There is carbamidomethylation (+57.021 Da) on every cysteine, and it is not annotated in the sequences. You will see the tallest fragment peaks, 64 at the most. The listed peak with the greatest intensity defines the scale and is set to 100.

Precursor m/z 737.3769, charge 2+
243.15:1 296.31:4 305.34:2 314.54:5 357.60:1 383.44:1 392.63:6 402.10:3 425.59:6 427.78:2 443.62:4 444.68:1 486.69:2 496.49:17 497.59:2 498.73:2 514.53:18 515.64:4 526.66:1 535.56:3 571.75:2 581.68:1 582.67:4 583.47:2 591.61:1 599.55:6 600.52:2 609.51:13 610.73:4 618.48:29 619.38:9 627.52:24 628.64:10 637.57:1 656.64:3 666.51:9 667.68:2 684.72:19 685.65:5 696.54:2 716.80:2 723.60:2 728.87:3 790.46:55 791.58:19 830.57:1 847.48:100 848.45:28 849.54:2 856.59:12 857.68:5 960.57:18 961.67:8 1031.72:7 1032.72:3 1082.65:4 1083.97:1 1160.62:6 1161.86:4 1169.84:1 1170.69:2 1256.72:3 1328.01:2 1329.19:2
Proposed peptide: SLIEALGGDPESSAK
Reliability: 0.99
Mods: none | Monoisotopic mass: 1472.7359 Da | Precursor mass error: +2.3 ppm | Cleavages seen: 8 of 14 | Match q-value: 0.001
Peaks accounted for:
243.15 1 none
296.31 4 b3-H2O
305.34 2 y3
314.54 5 none
357.60 1 none
383.44 1 none
392.63 6 none
402.10 3 none
425.59 6 none
427.78 2 none
443.62 4 none
444.68 1 none
486.69 2 none
496.49 17 b5-H2O
497.59 2 b5-H2O isotope
498.73 2 none
514.53 18 b5
515.64 4 b5 isotope
526.66 1 none
535.56 3 none
571.75 2 none
581.68 1 none
582.67 4 none
583.47 2 none
591.61 1 none
599.55 6 a6
600.52 2 none
609.51 13 b6-H2O
610.73 4 none
618.48 29 y6
619.38 9 y6 isotope
627.52 24 b6
628.64 10 b6 isotope
637.57 1 none
656.64 3 none
666.51 9 b7-H2O
667.68 2 b7-H2O isotope
684.72 19 none
685.65 5 none
696.54 2 none
716.80 2 none
723.60 2 b8-H2O
728.87 3 none
790.46 55 y8
791.58 19 y8 isotope
830.57 1 none
847.48 100 y9
848.45 28 y9 isotope
849.54 2 none
856.59 12 b9
857.68 5 b9 isotope
960.57 18 y10
961.67 8 y10 isotope
1031.72 7 y11
1032.72 3 y11 isotope
1082.65 4 b11
1083.97 1 none
1160.62 6 y12
1161.86 4 none
1169.84 1 none
1170.69 2 none
1256.72 3 none
1328.01 2 none
1329.19 2 none

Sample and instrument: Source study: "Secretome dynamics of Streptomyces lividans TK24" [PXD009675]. Organism: Streptomyces lividans TK24. Recorded for this sample: strain: TK24; material: culture supernatant (secretome); medium: minimal medium; time: late-log exponential phase; method: in-solution digestion. Digestion enzyme: trypsin. Fragmentation type: CID. The fragment scans are low resolution (about ±0.5 m/z).